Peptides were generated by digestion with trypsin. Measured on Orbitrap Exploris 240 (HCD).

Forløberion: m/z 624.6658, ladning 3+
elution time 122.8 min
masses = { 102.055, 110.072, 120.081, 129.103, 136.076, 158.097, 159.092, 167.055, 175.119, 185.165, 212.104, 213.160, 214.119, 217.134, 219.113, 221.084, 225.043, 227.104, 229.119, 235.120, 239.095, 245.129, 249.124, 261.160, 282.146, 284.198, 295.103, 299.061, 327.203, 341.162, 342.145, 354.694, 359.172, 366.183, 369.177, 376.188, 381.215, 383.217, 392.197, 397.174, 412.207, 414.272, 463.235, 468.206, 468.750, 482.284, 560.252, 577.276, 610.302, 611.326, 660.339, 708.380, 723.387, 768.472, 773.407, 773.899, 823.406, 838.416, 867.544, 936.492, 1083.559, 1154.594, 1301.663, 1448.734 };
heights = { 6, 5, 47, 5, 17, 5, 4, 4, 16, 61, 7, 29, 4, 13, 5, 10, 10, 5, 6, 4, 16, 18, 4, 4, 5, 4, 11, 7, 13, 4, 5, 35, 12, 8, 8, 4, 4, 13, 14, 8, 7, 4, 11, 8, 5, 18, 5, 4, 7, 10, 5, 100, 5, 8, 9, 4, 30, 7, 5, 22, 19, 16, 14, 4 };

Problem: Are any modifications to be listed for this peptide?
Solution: No modification to report.

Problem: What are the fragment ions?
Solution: 175.12 is y1, 383.22 is y3, 482.28 is y4, 611.33 is y5, 708.38 is y6, 354.69 is y6^2, 823.41 is y7, 412.21 is y7^2, 468.75 is y8^2, 1083.56 is y9, 1154.59 is y10, 1301.66 is y11, 1448.73 is y12, 213.16 is b2, 327.20 is b3, 936.49 is b8, 185.17 is a2, 212.10 is int NP, 214.12 is int VN, 217.13 is int PF-CO, 219.11 is int FA, 227.10 is int PE, 229.12 is int LD, 245.13 is int PF, 261.16 is int FL, 359.17 is int NPF, 366.18 is int FFA, 376.19 is int FLD, 392.20 is int PFF, 463.24 is int PFFA, 610.30 is int PFFAF, 723.39 is int PFFAFL, 102.06 is imm. E, 110.07 is imm. H, 120.08 is imm. F

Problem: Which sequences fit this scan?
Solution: LVNPFFAFLDPEVAHR (confidence 99%)